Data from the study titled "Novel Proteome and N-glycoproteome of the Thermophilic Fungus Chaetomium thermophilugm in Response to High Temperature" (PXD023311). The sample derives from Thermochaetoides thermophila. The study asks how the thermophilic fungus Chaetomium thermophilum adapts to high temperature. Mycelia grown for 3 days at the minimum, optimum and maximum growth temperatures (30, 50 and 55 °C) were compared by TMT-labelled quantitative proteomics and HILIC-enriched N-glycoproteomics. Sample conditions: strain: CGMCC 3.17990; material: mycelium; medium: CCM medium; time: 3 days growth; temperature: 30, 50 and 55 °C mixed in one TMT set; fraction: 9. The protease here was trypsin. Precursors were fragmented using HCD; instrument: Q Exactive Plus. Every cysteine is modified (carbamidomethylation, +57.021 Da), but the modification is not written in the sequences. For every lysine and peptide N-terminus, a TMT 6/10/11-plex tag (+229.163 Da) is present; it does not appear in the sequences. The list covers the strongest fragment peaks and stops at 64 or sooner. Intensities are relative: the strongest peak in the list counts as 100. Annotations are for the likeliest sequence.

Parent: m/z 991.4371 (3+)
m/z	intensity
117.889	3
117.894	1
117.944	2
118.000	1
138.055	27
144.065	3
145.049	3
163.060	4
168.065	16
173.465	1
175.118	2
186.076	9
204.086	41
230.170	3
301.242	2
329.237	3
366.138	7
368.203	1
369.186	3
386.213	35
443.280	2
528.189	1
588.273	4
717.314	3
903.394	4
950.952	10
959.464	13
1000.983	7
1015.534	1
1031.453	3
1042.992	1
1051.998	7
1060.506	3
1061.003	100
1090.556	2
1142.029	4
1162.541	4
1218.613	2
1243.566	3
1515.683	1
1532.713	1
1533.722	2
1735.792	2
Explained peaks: oxonium HexNAc fragment = 138.06, oxonium HexNAc fragment = 144.07, oxonium HexNAc-2H2O = 168.07, y1 = 175.12, oxonium HexNAc-H2O = 186.08, oxonium HexNAc = 204.09, cleaved tag = 230.17, a1 = 301.24, b1 = 329.24, oxonium HexHexNAc = 366.14, y3-H2O = 368.20, y3-NH3 = 369.19, y3 = 386.21, b2 = 443.28, oxonium Hex2HexNAc = 528.19, y5 = 588.27, y6 = 717.31, y7 = 903.39, Y0²⁺ = 959.46, b8 = 1015.53, y8 = 1031.45, Y1²⁺ = 1061.00, Y2²⁺ = 1162.54, Y3²⁺ = 1243.57, b12-NH3 = 1515.68, b12 = 1532.71, b12 iso1 = 1533.72
Possible peptides:
  VNSN(HexNAc2Hex4)GSVQWESDPNR, probability 90%
Elemental formula: C117[13C]4H191N26[15N]O59
Error: +0.5 ppm
Matched intensity: 85%
Bonds covered: 8 of 14
Source protein: Glucoamylase (CTHT_0002240, G0RZA2)
Taxon: Chaetomium thermophilum
Measured neutral mass: 2971.289 Da